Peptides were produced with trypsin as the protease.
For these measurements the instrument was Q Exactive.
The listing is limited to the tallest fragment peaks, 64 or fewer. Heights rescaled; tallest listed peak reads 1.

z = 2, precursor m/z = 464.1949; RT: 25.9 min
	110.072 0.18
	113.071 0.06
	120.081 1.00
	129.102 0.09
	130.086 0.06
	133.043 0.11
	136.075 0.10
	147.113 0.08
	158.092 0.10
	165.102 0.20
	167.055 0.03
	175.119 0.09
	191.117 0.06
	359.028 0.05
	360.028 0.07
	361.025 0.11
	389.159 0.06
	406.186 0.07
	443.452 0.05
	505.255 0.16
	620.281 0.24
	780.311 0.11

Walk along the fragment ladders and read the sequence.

Precursor record: m/z 464.1949 | charge 2+ | neutral mass 926.375 Da.

y ladder from the C-terminus, baseline water + proton = 19.018:
y1 175.119: +156.101 = R
y3 406.186: +231.067 = a gap (could be A + C(+57.02), in either order)
y4 505.255: +99.069 = V
y5 620.281: +115.026 = D
y6 780.311: +160.030 = C(+57.02)
The last y ion falls 147.07 short of MH+, which corresponds to F

Together the steps give FC(cam)DV[gap 231.067]R, with each open stretch written as its mass.

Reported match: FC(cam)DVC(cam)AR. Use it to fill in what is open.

- C(cam)A: calculated 231.068, observed 231.067
Whole peptide: calculated 926.374 Da, measured 926.375.

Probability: 99%
Fragment ions: 120.081 immonium F; 620.281 y(5)+; 505.255 y(4)+; 780.311 y(6)+; 133.043 immonium C(cam); 158.092 y(1)-NH3+; 175.119 y(1)+; 406.186 y(3)+; 389.159 y(3)-NH3+